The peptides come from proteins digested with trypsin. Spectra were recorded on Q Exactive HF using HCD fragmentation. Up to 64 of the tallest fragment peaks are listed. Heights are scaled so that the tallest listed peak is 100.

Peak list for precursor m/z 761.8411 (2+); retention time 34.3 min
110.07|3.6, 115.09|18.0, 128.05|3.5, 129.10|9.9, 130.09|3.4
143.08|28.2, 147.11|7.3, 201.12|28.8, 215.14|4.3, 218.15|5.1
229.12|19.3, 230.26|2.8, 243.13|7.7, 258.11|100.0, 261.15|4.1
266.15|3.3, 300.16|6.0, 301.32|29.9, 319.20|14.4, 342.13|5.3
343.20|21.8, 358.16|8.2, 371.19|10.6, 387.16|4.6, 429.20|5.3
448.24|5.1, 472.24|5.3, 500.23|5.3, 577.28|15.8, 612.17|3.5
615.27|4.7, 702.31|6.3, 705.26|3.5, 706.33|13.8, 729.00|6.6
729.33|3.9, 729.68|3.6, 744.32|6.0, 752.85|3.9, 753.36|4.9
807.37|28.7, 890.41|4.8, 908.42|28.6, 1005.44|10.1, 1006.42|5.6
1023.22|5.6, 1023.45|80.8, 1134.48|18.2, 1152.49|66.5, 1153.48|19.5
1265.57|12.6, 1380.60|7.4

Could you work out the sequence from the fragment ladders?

Precursor at m/z 761.8411 and 2+, hence neutral mass 1521.668 Da.

Series: y; read from: C-terminus; start: water plus a proton (19.018):
y1 147.11: +128.09 = K
y2 218.15: +71.04 = A
y3 319.20: +101.05 = T
y4 448.24: +129.04 = E
y5 577.28: +129.04 = E
y6 706.33: +129.05 = E
y7 807.37: +101.04 = T
y8 908.42: +101.05 = T
y9 1023.45: +115.03 = D
y10 1152.49: +129.04 = E
y11 1265.57: +113.08 = L/I
y12 1380.60: +115.03 = D
Subtract the last y ion from the whole peptide (MH+): 142.07 = possibly A + A

b series | from N-terminus | start H+ (1.007):
b2 143.08: +142.07 = possibly A + A
b3 258.11: +115.03 = D
b4 371.19: +113.08 = L/I
b5 500.23: +129.04 = E

What the steps support is <142.07>DLEDTTEEETAK; they leave the rest open. Any L could be I.

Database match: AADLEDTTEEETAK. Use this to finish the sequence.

142.07 Da is AA, whose residues add up to 142.074.
Calculated mass 1521.668 Da; observed 1521.668 Da.

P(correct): 99%
Fragment matches: a2 at 115.09 | y1-H2O at 129.10 | y1-NH3 at 130.09 | b2 at 143.08 | y1 at 147.11 | y2-NH3 at 201.12 | internal-LE-CO at 215.14 | y2 at 218.15 | internal-DL at 229.12 | internal-LE at 243.13 | b3 at 258.11 | internal-ADL at 300.16 | y3 at 319.20 | a4 at 343.20 | internal-DLE at 358.16 | b4 at 371.19 | internal-ADLE at 429.20 | y4 at 448.24 | a5 at 472.24 | b5 at 500.23 | y5 at 577.28 | y6 at 706.33 | y7 at 807.37 | y8-H2O at 890.41 | y8 at 908.42 | y9-H2O at 1005.44 | y9-NH3 at 1006.42 | y9 at 1023.45 | y10-H2O at 1134.48 | y10 at 1152.49 | y11 at 1265.57 | y12 at 1380.60